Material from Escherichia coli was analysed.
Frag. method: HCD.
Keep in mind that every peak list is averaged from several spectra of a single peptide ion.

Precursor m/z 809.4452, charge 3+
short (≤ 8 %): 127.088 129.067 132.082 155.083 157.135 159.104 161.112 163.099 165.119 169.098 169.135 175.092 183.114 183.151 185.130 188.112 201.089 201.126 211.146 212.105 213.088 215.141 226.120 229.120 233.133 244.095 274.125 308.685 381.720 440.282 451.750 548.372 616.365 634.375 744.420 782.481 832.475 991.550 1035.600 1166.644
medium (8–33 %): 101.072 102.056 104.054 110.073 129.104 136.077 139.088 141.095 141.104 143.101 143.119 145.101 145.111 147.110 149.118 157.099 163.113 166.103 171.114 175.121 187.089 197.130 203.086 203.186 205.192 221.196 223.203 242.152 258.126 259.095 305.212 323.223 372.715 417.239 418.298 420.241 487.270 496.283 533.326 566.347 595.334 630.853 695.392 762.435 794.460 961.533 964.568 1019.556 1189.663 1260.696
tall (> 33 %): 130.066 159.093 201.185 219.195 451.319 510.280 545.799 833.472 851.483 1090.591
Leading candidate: (itraq8)-DLTQAWAVAMALGVEDK(itraq8) (prob. 99%)
Monoisotopic mass: 2425.3137 Da; Intensity explained: 41%; Cleavages seen: 16 of 16; Protein's organism: Escherichia coli; Residues whose order the peaks leave open: none
Interpreted peaks: {"W immonium": 159.093, "b5": 833.472, "y1": 451.319, "y5": 851.483, "b7": 1090.591, "y5-H2O++": 417.239, "y3": 695.392, "cleaved tag": 305.212, "M immonium": 104.054, "y2": 566.347, "b4": 762.435, "E immonium": 102.056, "b6": 1019.556, "y6": 964.568, "b1": 420.241, "y4": 794.460, "Q immonium": 101.072, "b2": 533.326, "b9": 1260.696, "b8": 1189.663, "internal AVA": 242.152, "b3": 634.375, "y7": 1035.600, "internal AMA": 274.125, "b4-H2O": 744.420, "y8": 1166.644, "b3-H2O": 616.365, "a6": 991.550}